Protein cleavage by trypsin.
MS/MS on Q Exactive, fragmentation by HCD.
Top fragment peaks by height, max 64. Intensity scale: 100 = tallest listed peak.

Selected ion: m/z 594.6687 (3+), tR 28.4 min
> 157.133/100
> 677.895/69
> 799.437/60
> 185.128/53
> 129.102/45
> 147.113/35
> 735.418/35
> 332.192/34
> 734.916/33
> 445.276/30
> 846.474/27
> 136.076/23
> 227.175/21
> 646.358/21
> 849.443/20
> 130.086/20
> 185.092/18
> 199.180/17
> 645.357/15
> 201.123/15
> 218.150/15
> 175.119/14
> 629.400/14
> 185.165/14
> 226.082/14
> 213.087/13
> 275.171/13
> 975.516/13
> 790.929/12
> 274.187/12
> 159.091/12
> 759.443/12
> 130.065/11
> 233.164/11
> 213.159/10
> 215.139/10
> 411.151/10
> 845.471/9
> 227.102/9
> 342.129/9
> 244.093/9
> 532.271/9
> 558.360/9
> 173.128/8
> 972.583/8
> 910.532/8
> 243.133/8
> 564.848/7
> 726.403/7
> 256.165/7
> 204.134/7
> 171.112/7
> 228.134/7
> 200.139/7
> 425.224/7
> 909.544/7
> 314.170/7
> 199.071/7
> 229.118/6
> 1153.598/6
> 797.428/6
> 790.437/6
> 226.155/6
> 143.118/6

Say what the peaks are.
- y1 +K, 147.113
- y2 +A, 218.150
- y3 +G, 275.171
- y4 +G, 332.192
- y5 +L, 445.276
- y6 +I, 558.360
- y7 +A, 629.400
- y10 +PFV, 972.583
- y11++ +R, 564.848
- y13++ +PE, 677.895
- y14++ +N, 734.916
- y15++ +E, 799.437
- b2 +AL, 185.128
- b3 +E, 314.170
- b10, 1153.598
- y1-H2O, 129.102
- y1-NH3, 130.086
- y2-H2O, 200.139
- y2-NH3, 201.123
- y14-NH3++, 726.403
- y15-H2O++, 790.437
- y15-NH3++, 790.929
- a2, 157.133
- VA-CO internal, 143.118
- VA internal, 171.112
- IL-CO internal, 199.180
- LE-CO internal, 215.139
- EN-H2O internal, 226.082
- PE internal, 227.102
- IL internal, 227.175
- LGG internal, 228.134
- LE internal, 243.133
- EN internal, 244.093
- y14++ isotope, 735.418

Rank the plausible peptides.
ALENPERPFVAILGGAK (firm, 99%)
Probable co-eluting peptide: DPESILEEVR [z=2] - y1 175.119, b2 213.087, y2 274.187, b3 342.129, y4 532.271, y5 645.357, y7 845.471